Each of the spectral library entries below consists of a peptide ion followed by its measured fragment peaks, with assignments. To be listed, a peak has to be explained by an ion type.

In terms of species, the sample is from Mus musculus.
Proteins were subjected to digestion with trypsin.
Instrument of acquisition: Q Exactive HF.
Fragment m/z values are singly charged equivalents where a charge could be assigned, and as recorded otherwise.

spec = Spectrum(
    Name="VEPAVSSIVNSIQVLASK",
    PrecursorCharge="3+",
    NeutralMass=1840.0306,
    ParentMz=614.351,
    mz_values=[141.102, 147.113, 169.097, 184.072, 185.165, 201.123, 202.082, 213.159, 214.118, 229.118, 234.145, 242.149, 268.165, 305.182, 329.181, 355.198, 369.213, 387.223, 397.207, 418.265, 442.230, 517.335, 555.313, 628.367, 645.393, 652.332, 758.477, 765.412, 783.427, 845.508, 942.529, 959.552, 1041.596, 1058.618],
    intensity_values=[8, 8, 43, 4, 5, 76, 5, 3, 7, 64, 24, 6, 34, 43, 5, 17, 10, 6, 6, 41, 9, 29, 24, 29, 88, 15, 21, 4, 6, 35, 9, 100, 6, 47],
    label=["int(PA-CO)", "y1", "int(PA)", "int(NS-H2O)", "int(IV-CO)", "a2", "int(NS)", "int(IV)", "int(VN)", "b2", "y2", "int(IQ)", "int(PAV)", "y3", "int(SIQ)", "int(PAVS)", "a4", "int(VSSI)", "b4", "y4", "int(PAVSS)", "y5", "int(PAVSSI)", "y6-NH3", "y6", "b7-H2O", "y7", "b8-H2O", "b8", "y8", "y9-NH3", "y9", "y10-NH3", "y10"]
)
Certainty: 0.99